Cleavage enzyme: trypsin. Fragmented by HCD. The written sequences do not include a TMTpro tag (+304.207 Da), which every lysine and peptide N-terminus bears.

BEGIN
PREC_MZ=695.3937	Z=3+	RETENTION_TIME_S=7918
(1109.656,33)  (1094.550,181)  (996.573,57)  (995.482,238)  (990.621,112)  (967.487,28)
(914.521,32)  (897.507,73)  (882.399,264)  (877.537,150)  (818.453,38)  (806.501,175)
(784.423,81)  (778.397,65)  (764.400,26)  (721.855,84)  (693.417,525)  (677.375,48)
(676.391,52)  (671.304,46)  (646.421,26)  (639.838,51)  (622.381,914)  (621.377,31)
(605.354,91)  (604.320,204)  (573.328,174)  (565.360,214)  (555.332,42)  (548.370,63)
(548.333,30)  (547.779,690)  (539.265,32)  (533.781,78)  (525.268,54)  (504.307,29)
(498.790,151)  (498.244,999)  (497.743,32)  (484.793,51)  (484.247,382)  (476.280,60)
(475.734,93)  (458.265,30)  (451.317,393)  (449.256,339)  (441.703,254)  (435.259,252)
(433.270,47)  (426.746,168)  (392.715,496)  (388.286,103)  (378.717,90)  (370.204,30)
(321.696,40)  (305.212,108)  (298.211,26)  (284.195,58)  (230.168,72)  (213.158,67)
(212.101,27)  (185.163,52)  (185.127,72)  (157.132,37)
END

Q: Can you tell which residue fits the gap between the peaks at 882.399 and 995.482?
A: The gap amounts to 113.083; the matching residue is leucine or isoleucine (L/I) at residue mass 113.084.

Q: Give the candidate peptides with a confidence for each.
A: QAS(+79.97)PNIVIALAGNK - near certain

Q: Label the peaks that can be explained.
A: 451.317: y1, 565.360: y2, 622.381: y3, 693.417: y4, 806.501: y5, 877.537: y6, 990.621: y7, 433.270: b1, 504.307: b2, 671.304: b3, 882.399: b5, 995.482: b6, 1094.550: b7, 548.333: y2-NH3, 605.354: y3-NH3, 676.391: y4-NH3, 573.328: b3-H3PO4, 784.423: b5-H3PO4, 897.507: b6-H3PO4, 996.573: b7-H3PO4, 1109.656: b8-H3PO4, 967.487: a6, 157.132: IA-CO internal, 185.127: IA internal, 185.163: IV-CO internal, 212.101: PN internal, 213.158: IV internal, 284.195: VIA internal, 298.211: IAL internal, 305.212: tag ion

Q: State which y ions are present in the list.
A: y1, y2, y3, y4, y5, y6 and y7.